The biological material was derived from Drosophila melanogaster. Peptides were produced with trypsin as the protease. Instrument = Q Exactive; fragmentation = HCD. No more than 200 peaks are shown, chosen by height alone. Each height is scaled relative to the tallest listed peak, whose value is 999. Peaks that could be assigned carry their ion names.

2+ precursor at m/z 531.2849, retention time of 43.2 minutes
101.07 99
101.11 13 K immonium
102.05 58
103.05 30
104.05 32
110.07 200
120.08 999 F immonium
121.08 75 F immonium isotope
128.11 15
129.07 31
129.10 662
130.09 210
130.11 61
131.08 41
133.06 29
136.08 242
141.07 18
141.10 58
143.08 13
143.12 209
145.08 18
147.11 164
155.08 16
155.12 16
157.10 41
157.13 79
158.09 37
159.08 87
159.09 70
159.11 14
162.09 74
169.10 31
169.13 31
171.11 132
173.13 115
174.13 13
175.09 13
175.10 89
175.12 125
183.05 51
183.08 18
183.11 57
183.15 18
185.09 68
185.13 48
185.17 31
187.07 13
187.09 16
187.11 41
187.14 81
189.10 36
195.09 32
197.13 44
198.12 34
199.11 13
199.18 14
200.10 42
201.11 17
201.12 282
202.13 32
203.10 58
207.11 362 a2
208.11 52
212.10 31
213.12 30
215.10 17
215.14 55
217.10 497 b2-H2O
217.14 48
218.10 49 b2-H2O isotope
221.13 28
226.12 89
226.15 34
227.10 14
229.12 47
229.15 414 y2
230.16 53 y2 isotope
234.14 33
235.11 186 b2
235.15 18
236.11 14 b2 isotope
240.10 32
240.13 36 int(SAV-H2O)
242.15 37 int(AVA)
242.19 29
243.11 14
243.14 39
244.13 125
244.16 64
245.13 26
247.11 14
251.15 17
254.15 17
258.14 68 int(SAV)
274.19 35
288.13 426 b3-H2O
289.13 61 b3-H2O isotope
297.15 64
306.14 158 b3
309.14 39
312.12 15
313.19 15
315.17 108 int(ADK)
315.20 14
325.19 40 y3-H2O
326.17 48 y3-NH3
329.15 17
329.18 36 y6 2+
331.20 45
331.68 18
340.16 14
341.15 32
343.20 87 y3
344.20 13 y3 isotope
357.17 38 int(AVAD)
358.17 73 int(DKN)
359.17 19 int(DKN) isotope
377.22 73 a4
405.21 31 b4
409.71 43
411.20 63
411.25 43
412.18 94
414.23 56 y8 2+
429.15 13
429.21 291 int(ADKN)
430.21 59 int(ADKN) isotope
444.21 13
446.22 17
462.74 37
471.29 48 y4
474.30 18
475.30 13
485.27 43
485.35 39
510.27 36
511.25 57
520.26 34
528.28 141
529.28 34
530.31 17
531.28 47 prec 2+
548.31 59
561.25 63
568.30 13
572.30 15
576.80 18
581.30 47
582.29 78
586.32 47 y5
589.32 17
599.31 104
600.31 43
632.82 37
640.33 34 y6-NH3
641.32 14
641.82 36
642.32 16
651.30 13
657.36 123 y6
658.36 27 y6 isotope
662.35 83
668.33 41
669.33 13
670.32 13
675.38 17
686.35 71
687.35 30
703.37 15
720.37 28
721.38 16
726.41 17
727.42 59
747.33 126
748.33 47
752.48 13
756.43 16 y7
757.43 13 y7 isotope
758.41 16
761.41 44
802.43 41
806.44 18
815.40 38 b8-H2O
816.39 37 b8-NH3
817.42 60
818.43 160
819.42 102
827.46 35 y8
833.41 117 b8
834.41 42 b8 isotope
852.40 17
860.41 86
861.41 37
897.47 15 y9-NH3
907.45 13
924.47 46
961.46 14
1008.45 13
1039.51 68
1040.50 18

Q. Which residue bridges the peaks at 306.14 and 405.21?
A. The peaks are 99.07 apart, matching valine (V) with residue mass 99.07.

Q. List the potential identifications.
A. FSAVADKNPL
Est. probability: 99%